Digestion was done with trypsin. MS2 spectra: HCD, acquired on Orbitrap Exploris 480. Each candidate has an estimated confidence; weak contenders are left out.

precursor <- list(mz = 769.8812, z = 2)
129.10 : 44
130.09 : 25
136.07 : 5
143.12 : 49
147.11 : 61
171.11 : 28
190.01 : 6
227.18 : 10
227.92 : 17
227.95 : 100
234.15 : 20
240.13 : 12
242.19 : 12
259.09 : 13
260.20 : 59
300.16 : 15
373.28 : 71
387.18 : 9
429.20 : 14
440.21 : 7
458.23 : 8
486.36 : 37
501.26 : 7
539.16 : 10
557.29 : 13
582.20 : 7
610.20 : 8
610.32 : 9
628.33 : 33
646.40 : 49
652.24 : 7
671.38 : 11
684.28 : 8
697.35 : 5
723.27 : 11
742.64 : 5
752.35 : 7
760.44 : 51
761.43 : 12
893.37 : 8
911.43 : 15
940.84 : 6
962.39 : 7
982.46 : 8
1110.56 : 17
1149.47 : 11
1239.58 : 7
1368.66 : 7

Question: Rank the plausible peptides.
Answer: AVEEKAC(triox)NC(cam)LLLK
P(correct): 90%

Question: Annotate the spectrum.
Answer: 129.10 (y1-H2O); 130.09 (y1-NH3); 143.12 (a2); 147.11 (y1); 171.11 (b2); 227.18 (int LL); 242.19 (y2-H2O); 259.09 (int EE); 260.20 (y2); 300.16 (b3); 373.28 (y3); 387.18 (int EEK); 429.20 (b4); 458.23 (int EEKA); 486.36 (y4); 539.16 (int C(triox)NC(cam)L); 557.29 (b5); 610.32 (b6-H2O); 628.33 (b6); 646.40 (y5); 760.44 (y6); 893.37 (b8); 911.43 (y7); 982.46 (y8); 1110.56 (y9); 1149.47 (b10-NH3); 1368.66 (y11)